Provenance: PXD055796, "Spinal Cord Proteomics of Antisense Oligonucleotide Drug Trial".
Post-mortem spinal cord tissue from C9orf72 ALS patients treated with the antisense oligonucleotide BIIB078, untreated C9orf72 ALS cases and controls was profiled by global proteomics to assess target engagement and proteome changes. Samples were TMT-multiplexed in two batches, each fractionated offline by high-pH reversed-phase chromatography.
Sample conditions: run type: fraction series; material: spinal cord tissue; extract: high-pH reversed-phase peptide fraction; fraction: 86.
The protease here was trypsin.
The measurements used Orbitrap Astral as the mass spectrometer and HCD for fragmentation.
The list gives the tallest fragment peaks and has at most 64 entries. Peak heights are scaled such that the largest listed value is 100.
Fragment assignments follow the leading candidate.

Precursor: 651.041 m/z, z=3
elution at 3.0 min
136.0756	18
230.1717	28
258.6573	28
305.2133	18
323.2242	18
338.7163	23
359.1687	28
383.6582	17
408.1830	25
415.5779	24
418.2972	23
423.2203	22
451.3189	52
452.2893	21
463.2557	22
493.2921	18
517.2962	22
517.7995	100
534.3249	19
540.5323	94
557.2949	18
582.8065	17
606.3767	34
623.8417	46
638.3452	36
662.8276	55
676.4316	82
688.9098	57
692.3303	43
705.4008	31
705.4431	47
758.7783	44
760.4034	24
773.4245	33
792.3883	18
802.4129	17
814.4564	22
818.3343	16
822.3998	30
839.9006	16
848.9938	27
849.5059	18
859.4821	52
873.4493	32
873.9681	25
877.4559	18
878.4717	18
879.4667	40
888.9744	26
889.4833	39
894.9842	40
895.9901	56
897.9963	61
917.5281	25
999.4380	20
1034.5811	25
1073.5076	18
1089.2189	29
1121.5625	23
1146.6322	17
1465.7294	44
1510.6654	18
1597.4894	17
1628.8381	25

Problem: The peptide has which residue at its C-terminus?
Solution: Lysine, written K.

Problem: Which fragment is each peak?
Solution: 451.3189 y1; 676.4316 y3; 338.7163 y3++; 1034.5811 y6; 517.7995 y6++; 623.8417 y8++; 773.4245 y11++; 493.2921 b2; 606.3767 b3; 705.4431 b4; 917.5281 b6; 638.3452 b9++; 359.1687 int(DSR); 305.2133 whole tag

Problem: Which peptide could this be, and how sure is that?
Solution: [+304.2071]-TSLVPDSRDPQK[+304.2071]
Conf.: almost certain